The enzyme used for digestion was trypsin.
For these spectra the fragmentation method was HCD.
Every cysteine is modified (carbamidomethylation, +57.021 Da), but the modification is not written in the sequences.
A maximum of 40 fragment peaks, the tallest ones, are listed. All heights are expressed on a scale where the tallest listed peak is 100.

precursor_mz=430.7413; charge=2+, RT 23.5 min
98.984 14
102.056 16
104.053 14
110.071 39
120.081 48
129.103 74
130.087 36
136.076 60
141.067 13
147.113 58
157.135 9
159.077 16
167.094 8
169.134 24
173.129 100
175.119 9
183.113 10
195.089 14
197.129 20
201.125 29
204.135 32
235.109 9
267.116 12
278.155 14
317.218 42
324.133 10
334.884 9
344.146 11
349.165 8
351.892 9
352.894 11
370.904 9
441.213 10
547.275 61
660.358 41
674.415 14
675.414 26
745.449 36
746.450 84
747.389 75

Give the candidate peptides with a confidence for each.
ISIN[Deamidated]DIGK
Match confidence: 95%

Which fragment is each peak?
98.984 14 n/a
102.056 16 n/a
104.053 14 n/a
110.071 39 n/a
120.081 48 n/a
129.103 74 y1-H2O
130.087 36 y1-NH3
136.076 60 n/a
141.067 13 n/a
147.113 58 y1
157.135 9 n/a
159.077 16 n/a
167.094 8 n/a
169.134 24 n/a
173.129 100 a2
175.119 9 n/a
183.113 10 b2-H2O
195.089 14 n/a
197.129 20 n/a
201.125 29 b2
204.135 32 y2
235.109 9 n/a
267.116 12 n/a
278.155 14 n/a
317.218 42 y3
324.133 10 n/a
334.884 9 n/a
344.146 11 int(IN[Deamidated]D)
349.165 8 n/a
351.892 9 n/a
352.894 11 n/a
370.904 9 n/a
441.213 10 n/a
547.275 61 y5
660.358 41 y6
674.415 14 n/a
675.414 26 n/a
745.449 36 n/a
746.450 84 n/a
747.389 75 y7

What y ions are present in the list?
y1, y2, y3, y5, y6 and y7.

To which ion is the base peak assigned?
Ion: a2. m/z: 173.129. Corresponds to the first 2 residues (IS), charge 1+, minus CO.

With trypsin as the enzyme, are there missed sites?
No.